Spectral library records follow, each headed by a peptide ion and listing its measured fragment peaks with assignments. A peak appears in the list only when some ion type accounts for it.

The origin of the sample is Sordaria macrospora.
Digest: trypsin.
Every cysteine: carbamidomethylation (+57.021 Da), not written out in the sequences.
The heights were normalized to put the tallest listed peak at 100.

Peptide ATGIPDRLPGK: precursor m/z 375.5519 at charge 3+
84.081   12% "imm K-NH3"
86.097   53% "imm L/I"
129.102   10% "y1-H2O"
130.086   6% "y1-NH3"
143.118   55% "int. GI-CO"
145.097   37% "a2"
147.113   6% "y1"
155.082   4% "b2-H2O"
159.077   4% "int. TG"
171.112   7% "int. GI"
173.092   17% "b2"
204.134   2% "y2"
212.102   7% "b3-H2O"
213.087   3% "int. PD"
254.151   1% "int. TGI-H2O"
272.161   2% "int. TGI"
301.186   12% "y3"
369.187   8% "int. PDR"
382.722   3% "y7-H2O 2+"
383.215   4% "y7-NH3 2+"
391.729   89% "y7 2+"
476.780   2% "y9 2+"
482.270   11% "int. IPDR"
570.372   11% "y5"
636.346   14% "int. PDRLPG"
667.388   2% "y6-H2O"
685.403   14% "y6"
764.432   4% "y7-H2O"
765.419   2% "y7-NH3"
782.451   100% "y7"
Posterior probability: 99%

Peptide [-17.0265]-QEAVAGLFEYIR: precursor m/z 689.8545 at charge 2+
120.081   13% "imm F"
136.076   3% "imm Y"
175.119   15% "y1"
271.179   3% "y2-NH3"
284.124   5% "a3"
288.202   3% "y2"
312.118   26% "b3"
341.217   4% "int. VAGL"
383.192   38% "a4"
411.187   35% "b4"
451.265   13% "y3"
482.223   13% "b5"
539.250   18% "b6"
580.306   11% "y4"
727.377   47% "y5"
840.461   6% "y6"
897.481   87% "y7"
968.519   100% "y8"
Posterior probability: 99%

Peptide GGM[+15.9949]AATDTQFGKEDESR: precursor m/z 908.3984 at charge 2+
175.119   12% "y1"
198.087   8% "b3-CH4SO"
217.081   5% "int. TD"
230.114   4% "int. TQ"
262.086   45% "b3"
262.151   42% "y2"
269.124   10% "b4-CH4SO"
305.126   4% "a4"
333.121   23% "b4"
340.162   44% "b5-CH4SO"
376.163   13% "a5"
391.194   45% "y3"
404.160   38% "b5"
441.210   17% "b6-CH4SO"
487.199   10% "b6-H2O"
505.207   10% "b6"
506.219   31% "y4"
602.220   4% "b7-H2O"
635.262   35% "y5"
706.817   5% "y12 2+"
763.354   7% "y6"
785.342   8% "b9-CH4SO"
820.381   81% "y7"
899.884   22% "prec-NH3 2+"
967.446   79% "y8"
1078.482   8% "y9-NH3"
1095.498   11% "y9"
1196.555   63% "y10"
1197.558   70% "y10 isotope"
1294.545   8% "y11-NH3"
1311.589   42% "y11"
1395.608   7% "y12-NH3"
1412.630   79% "y12"
1413.633   100% "y12 isotope"
1466.648   9% "y13-NH3"
1483.655   19% "y13"
Posterior probability: 99%